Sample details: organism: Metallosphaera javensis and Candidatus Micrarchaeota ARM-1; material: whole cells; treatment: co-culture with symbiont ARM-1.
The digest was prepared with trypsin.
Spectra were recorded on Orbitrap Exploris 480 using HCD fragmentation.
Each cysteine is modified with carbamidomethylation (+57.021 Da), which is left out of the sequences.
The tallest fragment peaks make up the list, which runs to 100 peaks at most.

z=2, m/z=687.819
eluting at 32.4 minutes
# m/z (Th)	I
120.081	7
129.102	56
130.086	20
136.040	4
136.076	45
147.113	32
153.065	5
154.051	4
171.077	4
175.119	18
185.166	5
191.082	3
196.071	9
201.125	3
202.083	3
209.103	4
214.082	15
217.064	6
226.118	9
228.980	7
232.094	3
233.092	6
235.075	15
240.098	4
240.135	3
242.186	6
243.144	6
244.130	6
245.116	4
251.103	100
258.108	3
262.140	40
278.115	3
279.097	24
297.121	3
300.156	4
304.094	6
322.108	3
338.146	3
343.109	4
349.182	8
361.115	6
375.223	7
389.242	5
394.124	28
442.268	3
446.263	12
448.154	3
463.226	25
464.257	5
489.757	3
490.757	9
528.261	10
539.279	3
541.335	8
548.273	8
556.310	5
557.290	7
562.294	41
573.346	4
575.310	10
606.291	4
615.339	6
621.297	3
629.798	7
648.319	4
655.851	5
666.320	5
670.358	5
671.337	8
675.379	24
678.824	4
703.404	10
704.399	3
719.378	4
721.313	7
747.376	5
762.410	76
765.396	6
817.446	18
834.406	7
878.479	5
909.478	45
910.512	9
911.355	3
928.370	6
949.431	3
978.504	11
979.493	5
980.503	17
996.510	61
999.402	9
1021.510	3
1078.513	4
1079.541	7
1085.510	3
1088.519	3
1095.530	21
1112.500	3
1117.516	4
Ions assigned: y1 +R 175.119, y3 +SS 349.182, y4 +N 463.226, y5 +V 562.294, y6 +I 675.379, y7 +S 762.410, y8 +F 909.478, y9 +S 996.510, b3 +GSS 232.094, y9-H2O 978.504, y9-NH3 979.493, y9-H2O++ 489.757, y10-CH4SO 1079.541, b3-H2O 214.082, b4-H2O 361.115, b5-H2O 448.154, internal SSM[Oxidation]-H2O 304.094, internal SSM[Oxidation] 322.108, F immonium 120.081
Interpretation: GSSM[Oxidation]SFSIVNSSR - 99%
Modifications: oxidation on M4
Molecular formula: C55H91N17O22S
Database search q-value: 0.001
Precursor neutral mass: 1373.623 Da